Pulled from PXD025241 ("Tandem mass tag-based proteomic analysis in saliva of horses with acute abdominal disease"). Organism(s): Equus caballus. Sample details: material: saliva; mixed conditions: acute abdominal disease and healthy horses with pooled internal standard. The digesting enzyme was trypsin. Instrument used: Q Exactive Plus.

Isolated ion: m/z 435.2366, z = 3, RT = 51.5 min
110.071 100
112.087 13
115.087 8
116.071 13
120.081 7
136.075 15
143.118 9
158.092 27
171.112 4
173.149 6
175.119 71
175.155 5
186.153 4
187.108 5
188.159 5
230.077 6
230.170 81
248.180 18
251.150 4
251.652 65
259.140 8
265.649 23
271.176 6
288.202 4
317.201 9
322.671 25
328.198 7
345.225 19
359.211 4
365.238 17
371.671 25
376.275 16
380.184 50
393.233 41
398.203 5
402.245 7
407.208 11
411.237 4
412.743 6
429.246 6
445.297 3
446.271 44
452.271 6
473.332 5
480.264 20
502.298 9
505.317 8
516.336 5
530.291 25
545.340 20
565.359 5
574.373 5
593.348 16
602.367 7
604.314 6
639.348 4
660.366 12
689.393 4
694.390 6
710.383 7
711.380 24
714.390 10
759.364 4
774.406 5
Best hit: (tmt)-YHNDVTGIR [very high, 99%]
Mods: a TMT 6/10/11-plex tag on the N-terminus
Formula: C54[13C]4H91N16[15N]O17
Theoretical neutral mass: 1302.6883 Da
Mass error: -0.3 ppm
Protein's organism: Equus caballus
Termini: one end was not made by the enzyme
Order not fixed by the main ion series: none
Peak annotations: imm. H at 110.071, intact tag at 230.170, y(1) at 175.119, b(4) 2+ at 380.184, y(4) at 446.271, b(1) at 393.233, y(1)-NH3 at 158.092, b(3) 2+ at 322.671, b(2) at 530.291, b(4)-NH3 2+ at 371.671, b(2) 2+ at 265.649, y(5) at 545.340, y(3) at 345.225, a(1) at 365.238, imm. Y at 136.075, imm. R-NH3 at 112.087, y(6) at 660.366, internal GI-CO at 143.118, a(2) at 502.298, y(3)-NH3 at 328.198, y(2)-NH3 at 271.176, internal ND at 230.077, y(4)-NH3 at 429.246, y(7) at 774.406, internal GI at 171.112, y(2) at 288.202, b(4) at 759.364